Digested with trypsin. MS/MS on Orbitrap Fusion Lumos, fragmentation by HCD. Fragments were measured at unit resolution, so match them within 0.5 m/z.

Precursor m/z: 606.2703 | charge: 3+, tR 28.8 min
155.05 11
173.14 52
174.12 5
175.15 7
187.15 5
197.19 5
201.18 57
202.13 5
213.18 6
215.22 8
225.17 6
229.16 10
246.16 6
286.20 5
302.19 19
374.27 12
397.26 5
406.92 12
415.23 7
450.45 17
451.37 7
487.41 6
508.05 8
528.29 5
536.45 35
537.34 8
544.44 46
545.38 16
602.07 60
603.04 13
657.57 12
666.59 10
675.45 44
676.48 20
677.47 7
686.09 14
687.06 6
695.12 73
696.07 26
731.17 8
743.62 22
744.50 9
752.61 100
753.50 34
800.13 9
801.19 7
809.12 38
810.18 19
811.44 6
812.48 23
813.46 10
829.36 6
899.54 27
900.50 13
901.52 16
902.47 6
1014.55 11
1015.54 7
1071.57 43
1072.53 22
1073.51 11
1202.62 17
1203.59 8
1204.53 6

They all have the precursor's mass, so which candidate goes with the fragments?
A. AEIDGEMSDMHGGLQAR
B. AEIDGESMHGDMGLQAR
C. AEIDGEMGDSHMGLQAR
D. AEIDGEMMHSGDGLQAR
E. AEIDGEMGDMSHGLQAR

C, that is, AEIDGEMGDSHMGLQAR.

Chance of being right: 99%
Labelled peaks: 175.15: y1 +R, 246.16: y2 +A, 374.27: y3 +Q, 487.41: y4 +L, 544.44: y5 +G, 675.45: y6 +M, 812.48: y7 +H, 406.92: y7²⁺, 899.54: y8 +S, 450.45: y8²⁺, 1014.55: y9 +D, 508.05: y9²⁺, 1071.57: y10 +G, 536.45: y10²⁺, 1202.62: y11 +M, 602.07: y11²⁺, 666.59: y12²⁺ +E, 695.12: y13²⁺ +G, 752.61: y14²⁺ +D, 809.12: y15²⁺ +I, 201.18: b2 +AE, 215.22: b4²⁺ +ID, 229.16: y2-NH3, 686.09: y13-H2O²⁺, 743.62: y14-H2O²⁺, 800.13: y15-H2O²⁺, 173.14: a2, 286.20: a3, 545.38: y5 M+1, 676.48: y6 M+1, 813.46: y7 M+1, 900.50: y8 M+1, 1015.54: y9 M+1, 1072.53: y10 M+1, 1203.59: y11 M+1